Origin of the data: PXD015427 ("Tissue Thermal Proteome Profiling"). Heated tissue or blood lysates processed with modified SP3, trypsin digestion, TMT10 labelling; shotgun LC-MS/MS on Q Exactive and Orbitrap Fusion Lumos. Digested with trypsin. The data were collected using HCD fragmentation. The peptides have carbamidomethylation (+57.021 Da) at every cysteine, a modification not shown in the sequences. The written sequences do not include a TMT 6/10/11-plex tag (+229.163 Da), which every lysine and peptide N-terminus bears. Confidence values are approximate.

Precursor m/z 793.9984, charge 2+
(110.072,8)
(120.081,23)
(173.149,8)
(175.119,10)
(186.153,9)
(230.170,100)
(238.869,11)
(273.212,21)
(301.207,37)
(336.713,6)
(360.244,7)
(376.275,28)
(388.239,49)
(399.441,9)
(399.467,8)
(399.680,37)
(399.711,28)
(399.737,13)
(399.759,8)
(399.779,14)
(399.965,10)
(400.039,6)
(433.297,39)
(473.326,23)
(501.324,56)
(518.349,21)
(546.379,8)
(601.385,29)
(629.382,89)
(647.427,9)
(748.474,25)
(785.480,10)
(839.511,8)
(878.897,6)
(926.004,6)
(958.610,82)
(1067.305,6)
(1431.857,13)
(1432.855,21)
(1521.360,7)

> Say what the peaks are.
376.275,y(1) +K
433.297,y(2) +G
546.379,y(3) +L
647.427,y(4) +T
748.474,y(5) +T
958.610,y(7) +PI
301.207,b(1) +A
388.239,b(2) +S
501.324,b(3) +L
629.382,b(4) +Q
839.511,b(6) +PI
273.212,a(1)
360.244,a(2)
473.326,a(3)
601.385,a(4)
785.480,precursor-NH3++
230.170,whole tag

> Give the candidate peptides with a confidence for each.
ASLQPITTLGK
Assignment confidence: 99%